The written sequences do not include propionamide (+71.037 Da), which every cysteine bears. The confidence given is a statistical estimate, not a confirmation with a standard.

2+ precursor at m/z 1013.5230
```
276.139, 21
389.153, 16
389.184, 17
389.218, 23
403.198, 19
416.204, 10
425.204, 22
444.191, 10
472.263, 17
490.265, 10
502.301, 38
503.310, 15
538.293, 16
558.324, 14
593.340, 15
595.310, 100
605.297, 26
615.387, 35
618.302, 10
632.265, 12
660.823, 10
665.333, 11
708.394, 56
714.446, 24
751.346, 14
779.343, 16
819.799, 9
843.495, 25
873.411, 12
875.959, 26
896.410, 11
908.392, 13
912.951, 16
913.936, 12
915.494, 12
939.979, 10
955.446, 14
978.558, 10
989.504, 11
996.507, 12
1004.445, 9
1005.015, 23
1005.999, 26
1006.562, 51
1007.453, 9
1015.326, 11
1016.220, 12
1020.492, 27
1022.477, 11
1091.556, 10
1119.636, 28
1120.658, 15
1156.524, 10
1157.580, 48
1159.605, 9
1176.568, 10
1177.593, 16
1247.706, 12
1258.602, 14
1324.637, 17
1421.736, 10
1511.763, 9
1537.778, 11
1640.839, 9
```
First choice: FQLTDCQIYEVLS(fo)VIR
Conf.: highly likely
Modified residues: formylation on S13
Calculated monoisotopic mass: 2025.0241 Da
Precursor mass error: +3.6 ppm
Share of listed intensity explained: 37%
Cleavages seen: 12 of 15
Species: Homo sapiens
Precursor neutral mass: 2025.031 Da
Stretches of unproven order: S13-R16
Peak identities:
```
276.139, 21 b2
389.153, 16 ?
389.184, 17 ?
389.218, 23 b3
403.198, 19 ?
416.204, 10 ?
425.204, 22 ?
444.191, 10 ?
472.263, 17 b4-H2O
490.265, 10 b4
502.301, 38 y4
503.310, 15 ?
538.293, 16 ?
558.324, 14 ?
593.340, 15 ?
595.310, 100 ?
605.297, 26 b5
615.387, 35 y5
618.302, 10 ?
632.265, 12 ?
660.823, 10 ?
665.333, 11 ?
708.394, 56 ?
714.446, 24 y6
751.346, 14 a6
779.343, 16 b6
819.799, 9 ?
843.495, 25 y7
873.411, 12 ?
875.959, 26 y14^2
896.410, 11 ?
908.392, 13 ?
912.951, 16 ?
913.936, 12 ?
915.494, 12 ?
939.979, 10 y15^2
955.446, 14 ?
978.558, 10 ?
989.504, 11 ?
996.507, 12 ?
1004.445, 9 ?
1005.015, 23 p-NH3^2
1005.999, 26 ?
1006.562, 51 y8
1007.453, 9 ?
1015.326, 11 ?
1016.220, 12 ?
1020.492, 27 b8
1022.477, 11 ?
1091.556, 10 ?
1119.636, 28 y9
1120.658, 15 ?
1156.524, 10 ?
1157.580, 48 ?
1159.605, 9 ?
1176.568, 10 ?
1177.593, 16 ?
1247.706, 12 y10
1258.602, 14 ?
1324.637, 17 ?
1421.736, 10 y11
1511.763, 9 ?
1537.778, 11 ?
1640.839, 9 ?
```

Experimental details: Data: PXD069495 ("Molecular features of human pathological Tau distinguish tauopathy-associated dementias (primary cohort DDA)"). Species sampled: Homo sapiens. Cortex homogenised, sarkosyl-insoluble fraction isolated by ultracentrifugation, FASP trypsin digestion with acrylamide alkylation, C18 desalting; nanoElute C18 90 min gradient on timsTOF Pro in DDA-PASEF mode. enzyme=trypsin. The measurements were made on timsTOF Pro.